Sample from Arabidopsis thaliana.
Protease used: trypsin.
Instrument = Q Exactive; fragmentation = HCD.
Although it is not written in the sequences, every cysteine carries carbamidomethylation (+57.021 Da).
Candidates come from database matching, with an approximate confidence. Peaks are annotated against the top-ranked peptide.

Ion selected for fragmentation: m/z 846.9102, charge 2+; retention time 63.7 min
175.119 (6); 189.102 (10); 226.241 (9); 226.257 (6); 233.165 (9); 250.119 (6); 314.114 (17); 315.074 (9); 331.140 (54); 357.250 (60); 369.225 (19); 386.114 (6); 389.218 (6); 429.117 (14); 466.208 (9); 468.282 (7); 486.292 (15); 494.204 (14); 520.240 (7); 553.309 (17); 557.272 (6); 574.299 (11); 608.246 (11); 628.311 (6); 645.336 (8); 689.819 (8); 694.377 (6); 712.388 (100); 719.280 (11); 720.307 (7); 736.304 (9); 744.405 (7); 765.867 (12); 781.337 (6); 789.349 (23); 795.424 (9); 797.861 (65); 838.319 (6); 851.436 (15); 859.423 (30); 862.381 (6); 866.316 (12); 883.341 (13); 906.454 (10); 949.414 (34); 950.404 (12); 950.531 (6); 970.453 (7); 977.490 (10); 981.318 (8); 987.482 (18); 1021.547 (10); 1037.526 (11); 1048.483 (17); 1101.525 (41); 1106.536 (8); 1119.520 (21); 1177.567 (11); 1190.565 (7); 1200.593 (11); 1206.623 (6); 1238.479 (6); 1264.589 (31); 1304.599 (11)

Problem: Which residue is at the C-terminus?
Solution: Arginine, R.

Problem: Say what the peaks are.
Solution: 175.119: y(1), 369.225: y(3), 553.309: y(5), 720.307: y(6), 862.381: y(8), 949.414: y(9), 1048.483: y(10), 1119.520: y(11), 1190.565: y(12), 1304.599: y(13), 389.218: b(3), 574.299: b(5), 645.336: b(6), 744.405: b(7), 851.436: y(9)-H3PO4, 466.208: y(9)-H2O 2+, 1021.547: y(11)-H3PO4, 1206.623: y(13)-H3PO4, 557.272: b(5)-NH3, 628.311: b(6)-NH3, 233.165: a(2)

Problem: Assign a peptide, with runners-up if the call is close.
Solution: {"FLQNAAVSAAS(+79.97)PSPPR": "near certain"}